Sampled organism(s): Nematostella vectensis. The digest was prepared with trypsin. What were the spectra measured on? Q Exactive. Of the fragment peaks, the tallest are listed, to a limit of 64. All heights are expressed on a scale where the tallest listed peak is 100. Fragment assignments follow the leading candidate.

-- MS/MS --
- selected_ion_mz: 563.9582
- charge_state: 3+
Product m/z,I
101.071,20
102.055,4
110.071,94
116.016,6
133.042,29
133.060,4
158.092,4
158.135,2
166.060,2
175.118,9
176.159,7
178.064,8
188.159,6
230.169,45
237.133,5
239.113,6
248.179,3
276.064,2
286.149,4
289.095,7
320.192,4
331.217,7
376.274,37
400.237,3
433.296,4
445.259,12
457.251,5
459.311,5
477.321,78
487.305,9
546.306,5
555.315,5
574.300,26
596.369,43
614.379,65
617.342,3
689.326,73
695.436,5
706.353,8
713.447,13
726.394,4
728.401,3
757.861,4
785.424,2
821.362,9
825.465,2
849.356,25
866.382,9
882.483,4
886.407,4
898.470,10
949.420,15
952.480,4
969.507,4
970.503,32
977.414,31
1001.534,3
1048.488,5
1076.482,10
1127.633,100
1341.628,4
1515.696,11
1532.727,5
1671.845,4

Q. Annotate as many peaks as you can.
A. immonium H = 110.07, y2+ = 477.32, b4+ = 689.33, y3+ = 614.38, tag ion = 230.17, y3-H2O+ = 596.37, y1+ = 376.27, b6+ = 977.41, immonium C(cam) = 133.04, b3+ = 574.30, b5+ = 849.36, immonium Q = 101.07, a6+ = 949.42, y4+ = 713.45, b2+ = 445.26, b7+ = 1076.48, a5+ = 821.36, int. C[Carbamidomethyl]Q = 289.10, b1+ = 331.22, int. HT = 239.11, a7+ = 1048.49, y2-H2O+ = 459.31, y4-H2O+ = 695.44, a3+ = 546.31, int. VH = 237.13, immonium E = 102.06, y9-H2O+ = 1341.63, y6+ = 1001.53, int. DC[Carbamidomethyl] = 276.06

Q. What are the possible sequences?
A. [TMT6plex]-TNEDC[Carbamidomethyl]QVHTK[TMT6plex], confident

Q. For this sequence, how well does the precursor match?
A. Error -1.8 ppm vs. calculated m/z 563.9592.

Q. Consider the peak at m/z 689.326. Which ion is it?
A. mz=689.326; ion=b4+; description=the first 4 residues (TNED), charge 1+

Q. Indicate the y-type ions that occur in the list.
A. y1, y2, y3, y4 and y6.

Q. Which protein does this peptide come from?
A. DNA helicase (NEMVEDRAFT_v1g238226, A7RH48), residues 289 to 298.